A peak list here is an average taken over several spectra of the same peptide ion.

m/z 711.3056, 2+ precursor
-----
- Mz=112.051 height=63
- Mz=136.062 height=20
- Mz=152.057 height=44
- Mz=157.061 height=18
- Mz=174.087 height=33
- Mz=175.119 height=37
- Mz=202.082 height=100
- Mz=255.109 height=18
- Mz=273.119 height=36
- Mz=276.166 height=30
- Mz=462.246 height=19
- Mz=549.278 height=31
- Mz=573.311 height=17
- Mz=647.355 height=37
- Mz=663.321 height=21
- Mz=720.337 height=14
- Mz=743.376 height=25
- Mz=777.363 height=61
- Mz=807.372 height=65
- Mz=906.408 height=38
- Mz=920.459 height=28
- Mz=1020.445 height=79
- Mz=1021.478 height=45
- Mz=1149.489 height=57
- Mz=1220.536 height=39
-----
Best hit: NSAENENNSWTR (near certain, 99%)
Modifications: none
Molecular formula: C56H84N20O24
Calculated mass: 1420.5967 Da
Share of listed intensity explained: 62%
Organism: Escherichia coli
Peak identities: {"174.087": "a2", "175.119": "y1", "202.082": "b2", "255.109": "b3-H2O", "273.119": "b3", "276.166": "y2", "462.246": "y3", "549.278": "y4", "663.321": "y5", "777.363": "y6", "906.408": "y7", "1020.445": "y8", "1149.489": "y9", "1220.536": "y10"}

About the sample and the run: Sample species: Escherichia coli. Precursors were fragmented using HCD.